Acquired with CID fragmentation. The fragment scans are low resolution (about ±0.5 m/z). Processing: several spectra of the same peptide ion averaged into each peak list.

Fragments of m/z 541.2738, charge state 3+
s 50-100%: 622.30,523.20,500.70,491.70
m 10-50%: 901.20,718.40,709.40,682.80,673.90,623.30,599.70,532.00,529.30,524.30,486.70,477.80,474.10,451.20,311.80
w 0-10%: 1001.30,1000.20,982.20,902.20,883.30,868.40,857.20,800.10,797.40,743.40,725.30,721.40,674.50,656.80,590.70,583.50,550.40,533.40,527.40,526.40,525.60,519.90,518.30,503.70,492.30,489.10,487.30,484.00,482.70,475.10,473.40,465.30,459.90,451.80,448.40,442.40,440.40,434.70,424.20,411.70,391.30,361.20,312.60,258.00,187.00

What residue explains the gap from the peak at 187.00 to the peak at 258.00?
The step is 71.00; alanine (A) has residue mass 71.04 and matches it.

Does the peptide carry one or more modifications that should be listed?
None to report.

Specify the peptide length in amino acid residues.
The peptide has 15 residues.

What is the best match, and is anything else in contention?
1. GEAPKDSDTVVVNYK [firm]

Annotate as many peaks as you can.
[(187.00, "b2"), (258.00, "b3"), (311.80, "y5 2+"), (411.70, "y7 2+"), (424.20, "y3"), (451.20, "b9 2+"), (491.70, "b10-H2O 2+"), (500.70, "b10 2+"), (523.20, "y4"), (524.30, "y4 iso1"), (550.40, "b11 2+"), (599.70, "b12 2+"), (622.30, "y5"), (623.30, "y5 iso1"), (673.90, "y12-H2O 2+"), (682.80, "y12 2+"), (709.40, "y13-H2O 2+"), (718.40, "y13 2+"), (721.40, "y6"), (883.30, "b9-H2O"), (901.20, "b9"), (902.20, "b9 iso1"), (1000.20, "b10"), (1001.30, "b10 iso1")]

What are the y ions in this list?
y3, y4, y5, y6, y7, y12 and y13.

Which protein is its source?
FKBP-type peptidyl-prolyl cis-trans isomerase FkpA (fkpA, P45523), residues 158 to 172.

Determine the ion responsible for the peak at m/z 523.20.
m/z 523.20, ion y4, the last 4 residues (VNYK), charge 1+.

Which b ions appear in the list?
b2, b3, b9, b10, b11 and b12.